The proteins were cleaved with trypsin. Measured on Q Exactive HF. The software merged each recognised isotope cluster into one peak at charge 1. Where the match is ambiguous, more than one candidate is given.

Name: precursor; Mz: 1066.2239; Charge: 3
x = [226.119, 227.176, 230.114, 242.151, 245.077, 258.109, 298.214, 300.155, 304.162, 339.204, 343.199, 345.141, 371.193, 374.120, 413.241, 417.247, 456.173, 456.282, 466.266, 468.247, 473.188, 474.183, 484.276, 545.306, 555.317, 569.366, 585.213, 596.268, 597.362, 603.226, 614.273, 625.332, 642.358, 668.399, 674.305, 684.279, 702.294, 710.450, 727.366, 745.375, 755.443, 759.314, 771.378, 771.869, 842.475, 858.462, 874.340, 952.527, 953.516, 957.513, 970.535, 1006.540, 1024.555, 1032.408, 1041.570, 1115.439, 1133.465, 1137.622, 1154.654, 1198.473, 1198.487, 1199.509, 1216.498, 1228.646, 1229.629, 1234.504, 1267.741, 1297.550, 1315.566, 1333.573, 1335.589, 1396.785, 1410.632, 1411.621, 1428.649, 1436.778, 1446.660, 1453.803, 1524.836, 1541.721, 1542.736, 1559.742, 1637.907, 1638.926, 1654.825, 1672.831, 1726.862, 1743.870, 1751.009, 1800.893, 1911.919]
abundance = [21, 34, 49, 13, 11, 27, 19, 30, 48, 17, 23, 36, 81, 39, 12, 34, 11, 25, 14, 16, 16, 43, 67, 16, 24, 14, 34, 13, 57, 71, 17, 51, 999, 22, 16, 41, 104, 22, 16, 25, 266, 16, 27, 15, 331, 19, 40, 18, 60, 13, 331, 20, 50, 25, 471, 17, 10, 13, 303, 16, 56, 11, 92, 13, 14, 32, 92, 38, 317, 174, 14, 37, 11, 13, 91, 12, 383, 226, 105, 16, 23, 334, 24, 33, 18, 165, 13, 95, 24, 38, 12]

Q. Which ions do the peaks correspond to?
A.
m/z 642.358: y5
m/z 1041.570: y9
m/z 1446.660: b14
m/z 1559.742: b15
m/z 842.475: y7
m/z 970.535: y8
m/z 1315.566: b13-H2O
m/z 1154.654: y10
m/z 755.443: y6
m/z 1453.803: y13
m/z 1333.573: b13
m/z 1672.831: b16
m/z 1524.836: y14
m/z 702.294: b6
m/z 1743.870: b17
m/z 1216.498: b12-H2O
m/z 1267.741: y11
m/z 1428.649: b14-H2O
m/z 371.193: int. QLE
m/z 603.226: b5
m/z 953.516: y8-NH3
m/z 625.332: y5-NH3
m/z 230.114: b2
m/z 304.162: y2
m/z 474.183: b4
m/z 684.279: b6-H2O
m/z 874.340: b8
m/z 374.120: int. DEE
m/z 1800.893: b18
m/z 1396.785: y12
m/z 345.141: b3
m/z 227.176: int. II
m/z 585.213: b5-H2O
m/z 417.247: y3
m/z 1234.504: b12
m/z 300.155: int. GEI
m/z 258.109: int. AGE
m/z 1032.408: b10
m/z 1751.009: y16
m/z 1542.736: b15-H2O 13C
m/z 226.119: int. PQ
m/z 298.214: int. ILA
m/z 952.527: y8-H2O
m/z 1654.825: b16-H2O
m/z 339.204: int. LPQ
m/z 1115.439: b11-H2O
m/z 545.306: y4
m/z 1541.721: b15-H2O
m/z 468.247: int. PQLE
m/z 674.305: a6
m/z 473.188: int. DEEV
m/z 759.314: b7
m/z 1137.622: y10-NH3
m/z 242.151: int. QL
m/z 1436.778: y13-NH3
m/z 1911.919: b19-H2O
m/z 413.241: int. GEIL
m/z 456.173: b4-H2O
m/z 245.077: int. DE
m/z 1133.465: b11

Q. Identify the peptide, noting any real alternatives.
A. {"TQDEEVGDGTTTVIILAGEILAQSLPQLER": "99%"}